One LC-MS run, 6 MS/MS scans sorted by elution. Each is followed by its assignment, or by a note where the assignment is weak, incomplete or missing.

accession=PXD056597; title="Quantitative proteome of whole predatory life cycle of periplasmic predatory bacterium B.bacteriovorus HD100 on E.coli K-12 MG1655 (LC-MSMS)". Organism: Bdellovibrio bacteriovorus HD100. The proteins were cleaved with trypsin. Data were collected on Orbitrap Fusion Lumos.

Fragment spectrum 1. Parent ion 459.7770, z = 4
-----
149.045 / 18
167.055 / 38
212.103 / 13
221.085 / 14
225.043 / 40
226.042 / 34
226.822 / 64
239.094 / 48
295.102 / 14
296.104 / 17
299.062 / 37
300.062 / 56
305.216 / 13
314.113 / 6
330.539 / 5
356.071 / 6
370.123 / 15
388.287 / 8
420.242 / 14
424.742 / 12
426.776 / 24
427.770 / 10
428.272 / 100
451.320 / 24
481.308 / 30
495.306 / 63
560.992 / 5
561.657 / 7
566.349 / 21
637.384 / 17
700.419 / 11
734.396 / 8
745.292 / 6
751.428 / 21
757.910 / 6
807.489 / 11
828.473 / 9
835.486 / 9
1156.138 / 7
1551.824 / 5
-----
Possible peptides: unassigned

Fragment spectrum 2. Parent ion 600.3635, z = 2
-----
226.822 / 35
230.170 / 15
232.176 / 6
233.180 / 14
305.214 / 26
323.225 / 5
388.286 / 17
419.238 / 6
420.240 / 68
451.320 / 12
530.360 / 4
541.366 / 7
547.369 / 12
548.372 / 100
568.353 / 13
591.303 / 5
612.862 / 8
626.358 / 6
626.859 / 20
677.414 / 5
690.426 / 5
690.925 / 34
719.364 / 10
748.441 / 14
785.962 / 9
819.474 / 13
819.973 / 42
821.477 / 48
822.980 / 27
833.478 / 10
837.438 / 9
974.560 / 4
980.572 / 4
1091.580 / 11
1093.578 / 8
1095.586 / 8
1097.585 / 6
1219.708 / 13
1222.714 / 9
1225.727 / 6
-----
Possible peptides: none found

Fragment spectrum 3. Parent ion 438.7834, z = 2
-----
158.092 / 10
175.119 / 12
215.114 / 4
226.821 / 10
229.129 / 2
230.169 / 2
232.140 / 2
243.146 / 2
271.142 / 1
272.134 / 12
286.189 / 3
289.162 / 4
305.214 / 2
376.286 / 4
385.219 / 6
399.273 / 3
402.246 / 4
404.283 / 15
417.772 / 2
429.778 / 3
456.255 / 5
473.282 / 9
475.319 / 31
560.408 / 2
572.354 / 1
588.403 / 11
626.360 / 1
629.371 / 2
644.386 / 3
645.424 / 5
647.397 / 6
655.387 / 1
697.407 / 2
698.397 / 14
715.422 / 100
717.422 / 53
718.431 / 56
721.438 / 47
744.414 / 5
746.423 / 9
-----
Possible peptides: unassigned

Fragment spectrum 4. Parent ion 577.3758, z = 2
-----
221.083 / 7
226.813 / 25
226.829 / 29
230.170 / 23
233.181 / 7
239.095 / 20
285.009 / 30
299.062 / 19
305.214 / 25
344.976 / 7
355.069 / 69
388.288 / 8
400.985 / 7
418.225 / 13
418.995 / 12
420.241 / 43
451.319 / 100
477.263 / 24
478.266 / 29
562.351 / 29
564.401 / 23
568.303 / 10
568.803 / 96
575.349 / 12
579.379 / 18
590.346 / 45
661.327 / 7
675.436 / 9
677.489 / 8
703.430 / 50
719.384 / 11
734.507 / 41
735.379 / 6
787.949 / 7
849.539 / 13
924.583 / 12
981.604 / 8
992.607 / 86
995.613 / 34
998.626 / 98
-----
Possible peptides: unidentified

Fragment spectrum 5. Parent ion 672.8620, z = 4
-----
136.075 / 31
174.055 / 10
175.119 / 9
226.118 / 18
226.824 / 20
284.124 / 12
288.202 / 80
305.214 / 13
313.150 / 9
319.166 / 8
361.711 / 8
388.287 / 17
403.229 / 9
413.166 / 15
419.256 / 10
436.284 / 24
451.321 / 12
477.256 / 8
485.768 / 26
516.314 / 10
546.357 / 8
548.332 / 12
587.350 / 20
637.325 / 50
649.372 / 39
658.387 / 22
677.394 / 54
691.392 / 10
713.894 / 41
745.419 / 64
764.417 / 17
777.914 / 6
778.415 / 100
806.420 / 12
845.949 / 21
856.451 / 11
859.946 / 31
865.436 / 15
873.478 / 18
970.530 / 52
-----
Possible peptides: unknown

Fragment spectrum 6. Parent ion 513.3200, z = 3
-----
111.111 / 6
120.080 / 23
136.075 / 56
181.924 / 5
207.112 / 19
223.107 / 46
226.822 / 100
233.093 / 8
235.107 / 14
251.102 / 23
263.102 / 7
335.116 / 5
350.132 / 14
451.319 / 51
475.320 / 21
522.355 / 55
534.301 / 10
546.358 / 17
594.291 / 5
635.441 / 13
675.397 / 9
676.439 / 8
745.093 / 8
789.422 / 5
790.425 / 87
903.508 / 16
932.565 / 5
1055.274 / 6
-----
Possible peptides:
- (tmtpro)-GIAEDLLAK(tmtpro) (98%)
Ion assignments: 790.43 b5, 522.36 y2, 451.32 y1, 475.32 b2, 546.36 b3, 903.51 b6, 635.44 y3, 675.40 b4